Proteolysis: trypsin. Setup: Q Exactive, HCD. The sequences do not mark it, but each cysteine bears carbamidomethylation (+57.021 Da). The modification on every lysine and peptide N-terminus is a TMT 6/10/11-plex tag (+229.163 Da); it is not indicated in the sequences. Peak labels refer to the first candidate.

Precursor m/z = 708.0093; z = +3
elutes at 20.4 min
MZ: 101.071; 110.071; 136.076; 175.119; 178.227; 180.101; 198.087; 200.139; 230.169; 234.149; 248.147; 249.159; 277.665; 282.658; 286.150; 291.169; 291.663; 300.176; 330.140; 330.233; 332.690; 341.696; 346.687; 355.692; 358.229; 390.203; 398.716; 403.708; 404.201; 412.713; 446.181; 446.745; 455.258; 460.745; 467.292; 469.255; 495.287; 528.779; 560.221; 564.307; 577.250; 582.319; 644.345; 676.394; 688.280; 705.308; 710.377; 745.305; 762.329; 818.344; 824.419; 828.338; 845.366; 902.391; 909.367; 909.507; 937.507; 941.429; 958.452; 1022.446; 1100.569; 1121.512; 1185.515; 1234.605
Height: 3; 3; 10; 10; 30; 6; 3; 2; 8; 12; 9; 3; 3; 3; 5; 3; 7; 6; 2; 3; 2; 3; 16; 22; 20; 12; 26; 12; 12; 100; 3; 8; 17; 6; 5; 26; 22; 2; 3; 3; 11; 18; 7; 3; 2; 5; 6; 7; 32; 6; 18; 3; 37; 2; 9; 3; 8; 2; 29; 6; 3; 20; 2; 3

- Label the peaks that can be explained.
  {"imm Q": 101.071, "imm H": 110.071, "imm Y": 136.076, "y1": 175.119, "intact tag": 230.169, "b2++": 248.147, "b3-H2O++": 282.658, "y2-NH3": 286.150, "b3++": 291.663, "int(SQN)": 330.140, "a1": 330.233, "b4-H2O++": 346.687, "b4++": 355.692, "b1": 358.229, "b5-H2O++": 403.708, "b5-NH3++": 404.201, "b5++": 412.713, "y3-NH3": 446.181, "b6-NH3++": 460.745, "a2": 467.292, "b6++": 469.255, "b2": 495.287, "y4-NH3": 560.221, "b3-H2O": 564.307, "y4": 577.250, "b3": 582.319, "y5-NH3": 688.280, "y5": 705.308, "b4": 710.377, "y6-NH3": 745.305, "y6": 762.329, "b5": 824.419, "y7-CH4SO": 845.366, "y7": 909.367, "a6": 909.507, "b6": 937.507, "y8-CH4SO": 958.452, "y8": 1022.446, "b7": 1100.569, "y9-CH4SO": 1121.512, "y9": 1185.515, "y10-CH4SO": 1234.605}

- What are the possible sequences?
  1. QHSQNLYIM(ox)GQNCQR | 99%

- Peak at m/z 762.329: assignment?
  The peak at m/z 762.329 comes from y6, that is, the last 6 residues (GQNCQR), charge 1+.